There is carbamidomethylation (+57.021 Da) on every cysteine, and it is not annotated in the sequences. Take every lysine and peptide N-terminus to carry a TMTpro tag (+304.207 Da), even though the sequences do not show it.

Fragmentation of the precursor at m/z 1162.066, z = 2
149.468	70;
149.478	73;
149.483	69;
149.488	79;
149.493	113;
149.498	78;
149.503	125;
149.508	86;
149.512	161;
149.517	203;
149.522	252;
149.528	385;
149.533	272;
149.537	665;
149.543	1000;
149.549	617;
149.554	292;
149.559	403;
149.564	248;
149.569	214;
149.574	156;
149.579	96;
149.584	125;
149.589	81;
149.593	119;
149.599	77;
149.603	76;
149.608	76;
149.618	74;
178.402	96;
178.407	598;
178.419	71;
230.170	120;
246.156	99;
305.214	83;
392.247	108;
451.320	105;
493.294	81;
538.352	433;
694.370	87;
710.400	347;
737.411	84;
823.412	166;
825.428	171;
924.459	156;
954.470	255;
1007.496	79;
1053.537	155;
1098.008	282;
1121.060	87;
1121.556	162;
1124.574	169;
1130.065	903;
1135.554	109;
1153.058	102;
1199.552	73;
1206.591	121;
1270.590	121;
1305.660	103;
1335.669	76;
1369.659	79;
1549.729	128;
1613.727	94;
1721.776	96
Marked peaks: prec-CH4SO++ (1130.065), y2 (538.352), y4 (710.400), y6 (954.470), y5 (825.428), y8 (1124.574), b5 (823.412), b6 (924.459), y7 (1053.537), b12-CH4SO (1549.729), b9 (1270.590), b9-CH4SO (1206.591), b8-CH4SO (1135.554), b1 (392.247), y1 (451.320), b10-CH4SO (1305.660), prec-H2O++ (1153.058), b14-CH4SO (1721.776), b12 (1613.727), b4 (694.370), tag ion (305.214), b2 (493.294), b7-CH4SO (1007.496), b10 (1369.659), y10-CH4SO (1335.669), b8 (1199.552)
Best match: STSNETM(ox)QAVEDGDSK
Estimated confidence: confident, 99%
PTMs: oxidation on M7; Elemental formula: C81[13C]14H157N21[15N]4O39S; Monoisotopic mass: 2322.1142 Da; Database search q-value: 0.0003; Species: Homo sapiens; Neutral mass: 2322.117 Da; Stretches of unproven order: S3-N4, M7-Q8, G13-D14

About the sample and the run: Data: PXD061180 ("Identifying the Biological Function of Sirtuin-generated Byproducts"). The sample is from Homo sapiens. Sample details: strain: HCT116; material: cell lysate; extract: soluble fraction after 48-58 °C heat gradient; multiplexed treatments: water control, O-acetyl-ADP-ribose, ADP-ribose, nicotinamide, NAD, AMP (1 mM each). Digestion was done with trypsin. Recorded with HCD fragmentation (instrument: Orbitrap Fusion Lumos).